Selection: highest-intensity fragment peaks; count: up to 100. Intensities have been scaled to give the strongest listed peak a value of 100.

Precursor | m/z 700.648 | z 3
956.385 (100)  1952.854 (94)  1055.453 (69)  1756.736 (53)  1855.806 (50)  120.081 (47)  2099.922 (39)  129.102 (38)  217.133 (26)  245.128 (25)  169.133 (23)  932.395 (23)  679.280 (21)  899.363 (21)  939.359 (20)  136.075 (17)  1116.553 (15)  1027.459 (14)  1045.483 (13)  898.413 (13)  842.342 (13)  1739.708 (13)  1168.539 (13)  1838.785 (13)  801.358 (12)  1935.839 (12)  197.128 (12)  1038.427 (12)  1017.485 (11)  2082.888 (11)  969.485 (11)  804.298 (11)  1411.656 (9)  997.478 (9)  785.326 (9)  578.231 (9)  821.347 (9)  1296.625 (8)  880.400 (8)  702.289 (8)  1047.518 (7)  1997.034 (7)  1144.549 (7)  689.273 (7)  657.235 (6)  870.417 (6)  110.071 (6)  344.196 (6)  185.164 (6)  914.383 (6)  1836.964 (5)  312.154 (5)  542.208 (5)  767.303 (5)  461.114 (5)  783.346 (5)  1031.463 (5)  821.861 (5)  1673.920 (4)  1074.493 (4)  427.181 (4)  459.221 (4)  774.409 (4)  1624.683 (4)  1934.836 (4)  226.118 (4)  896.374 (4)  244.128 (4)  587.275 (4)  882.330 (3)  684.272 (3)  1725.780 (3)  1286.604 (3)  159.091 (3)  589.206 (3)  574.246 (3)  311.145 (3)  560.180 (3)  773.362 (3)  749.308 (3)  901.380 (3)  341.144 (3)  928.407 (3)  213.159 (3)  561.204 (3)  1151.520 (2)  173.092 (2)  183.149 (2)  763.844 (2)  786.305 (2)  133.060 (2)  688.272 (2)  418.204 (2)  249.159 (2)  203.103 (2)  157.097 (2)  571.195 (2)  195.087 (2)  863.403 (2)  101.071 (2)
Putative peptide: FPVDDDDKIVGGYTC[Carbamidomethyl]REN
Confidence: confident
Modified residues: carbamidomethylation on C15
Matched intensity: 81%
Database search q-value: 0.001
Observed mass: 2098.922 Da
Fragment assignments: immonium F (120.08); int. VG-CO (129.10); y1 (133.06); immonium Y (136.08); int. VG (157.10); int. PV-CO (169.13); int. IV-CO (185.16); int. PV (197.13); int. IV (213.16); a2 (217.13); int. DK (244.13); b2 (245.13); int. PVD (312.15); b3 (344.20); y3 (418.20); int. PVDD (427.18); b4 (459.22); int. DDDD (461.11); int. PVDDD (542.21); y4-NH3 (561.20); b5 (574.25); y4 (578.23); int. PVDDDD (657.24); y5 (679.28); b6 (689.27); y13++ (763.84); b7 (804.30); y6 (842.34); y7-NH3 (882.33); y7 (899.36); b8-H2O (914.38); y16++ (928.41); b8 (932.40); y8-NH3 (939.36); y8 (956.39); a9 (1017.49); b9-H2O (1027.46); y9-NH3 (1038.43); b9 (1045.48); y9 (1055.45); a10 (1116.55); b10 (1144.55); y10-NH3 (1151.52); y10 (1168.54); y11 (1296.63); y12 (1411.66); y14-NH3 (1624.68); y15-NH3 (1739.71); y15 (1756.74); y16-NH3 (1838.79); y16 (1855.81); y17-H2O (1934.84); y17-NH3 (1935.84); y17 (1952.85); precursor (2099.92)

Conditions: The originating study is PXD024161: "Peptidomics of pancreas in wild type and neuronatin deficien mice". The biological source of the sample is Mus musculus. Sample conditions: material: pancreas; extract: peptides, guanidine HCl extraction and solid phase extraction, reduced and alkylated. No protease step here; the peptides were measured undigested. The instrument in this experiment was Q Exactive.